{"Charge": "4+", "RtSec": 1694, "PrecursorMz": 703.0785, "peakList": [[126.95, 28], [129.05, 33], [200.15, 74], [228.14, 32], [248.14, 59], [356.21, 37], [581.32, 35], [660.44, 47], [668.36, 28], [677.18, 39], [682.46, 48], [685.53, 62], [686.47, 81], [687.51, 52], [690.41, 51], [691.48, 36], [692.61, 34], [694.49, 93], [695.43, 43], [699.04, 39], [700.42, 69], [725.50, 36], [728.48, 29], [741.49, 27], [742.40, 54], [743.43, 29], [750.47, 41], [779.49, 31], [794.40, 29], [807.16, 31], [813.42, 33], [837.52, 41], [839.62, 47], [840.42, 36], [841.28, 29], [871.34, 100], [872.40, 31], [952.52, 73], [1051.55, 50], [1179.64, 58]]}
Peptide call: PDVELTSPVSSHAEYQVVEGDGDGGHK
Confidence in the match: more likely than not
Alternative assignments: none in contention
Neutral mass: 2808.285 Da
Assigned peaks: {"y7-NH3": 668.36, "y7": 685.53, "y20+++": 690.41, "precursor-H2O++++": 699.04, "b14++": 725.50, "y8 or b7": 742.40, "b15++": 807.16, "b8": 839.62, "y9": 871.34, "y9 iso1": 872.40}

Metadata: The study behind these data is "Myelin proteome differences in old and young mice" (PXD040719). Taxon: Mus musculus. Recorded for this sample: strain: C57BL/6J; material: sciatic nerve myelin fraction (pooled nerves); extract: myelin isolated by sucrose gradient ultracentrifugation. The enzyme used for digestion was trypsin. Spectra were recorded on Orbitrap Fusion Lumos using HCD fragmentation. MS2 resolution: low (0.5 m/z tolerance).